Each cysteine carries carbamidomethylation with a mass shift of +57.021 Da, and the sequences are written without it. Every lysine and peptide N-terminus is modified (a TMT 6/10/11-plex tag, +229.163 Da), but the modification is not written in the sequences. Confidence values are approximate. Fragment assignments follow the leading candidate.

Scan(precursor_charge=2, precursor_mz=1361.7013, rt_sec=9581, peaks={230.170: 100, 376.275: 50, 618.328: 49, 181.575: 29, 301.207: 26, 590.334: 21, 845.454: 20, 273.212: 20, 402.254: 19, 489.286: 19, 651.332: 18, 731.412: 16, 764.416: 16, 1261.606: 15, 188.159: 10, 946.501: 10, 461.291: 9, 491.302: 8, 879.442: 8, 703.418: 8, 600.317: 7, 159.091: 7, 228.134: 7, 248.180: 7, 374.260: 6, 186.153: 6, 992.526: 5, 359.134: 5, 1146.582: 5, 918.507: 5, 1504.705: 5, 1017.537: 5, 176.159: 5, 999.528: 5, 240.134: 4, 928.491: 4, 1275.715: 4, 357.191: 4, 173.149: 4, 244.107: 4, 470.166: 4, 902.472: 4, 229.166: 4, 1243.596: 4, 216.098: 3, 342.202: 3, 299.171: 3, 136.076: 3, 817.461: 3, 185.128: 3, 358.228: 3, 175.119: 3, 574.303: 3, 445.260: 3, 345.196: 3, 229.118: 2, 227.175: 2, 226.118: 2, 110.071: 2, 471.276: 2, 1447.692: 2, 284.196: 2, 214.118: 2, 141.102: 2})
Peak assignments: 376.275 is y1; 491.302 is y2; 651.332 is y3; 764.416 is y4; 879.442 is y5; 992.526 is y6; 1275.715 is y9; 301.207 is b1; 402.254 is b2; 489.286 is b3; 618.328 is b4; 731.412 is b5; 845.454 is b6; 946.501 is b7; 1017.537 is b8; 1146.582 is b9; 1261.606 is b10; 1447.692 is b11; 1504.705 is b12; 471.276 is b3-H2O; 600.317 is b4-H2O; 928.491 is b7-H2O; 999.528 is b8-H2O; 1243.596 is b10-H2O; 273.212 is a1; 374.260 is a2; 461.291 is a3; 590.334 is a4; 703.418 is a5; 817.461 is a6; 918.507 is a7; 216.098 is internal NT; 227.175 is internal LI; 228.134 is internal LN; 229.118 is internal LD; 244.107 is internal WG; 284.196 is internal GLI; 342.202 is internal ILD; 357.191 is internal WGL; 359.134 is internal DWG; 159.091 is imm(W); 230.170 is intact tag
Suggested sequence: ATSELNTAEDWGLILDICDK
Conf.: 99%
Also possible: -
Calculated monoisotopic mass: 2721.3937 Da
Explained intensity: 83%
Bonds covered: 18 of 19
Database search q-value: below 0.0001
Neutral mass: 2721.388 Da
Order not shown by the fragments: none

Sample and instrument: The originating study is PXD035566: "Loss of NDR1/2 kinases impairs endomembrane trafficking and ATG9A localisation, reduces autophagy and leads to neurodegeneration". The origin of the sample is Mus musculus. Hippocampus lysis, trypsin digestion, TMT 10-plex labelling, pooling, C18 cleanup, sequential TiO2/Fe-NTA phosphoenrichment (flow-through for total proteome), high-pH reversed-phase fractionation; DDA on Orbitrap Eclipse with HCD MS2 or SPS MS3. The protein sample was treated with trypsin for digestion. Instrument: Orbitrap Eclipse, HCD.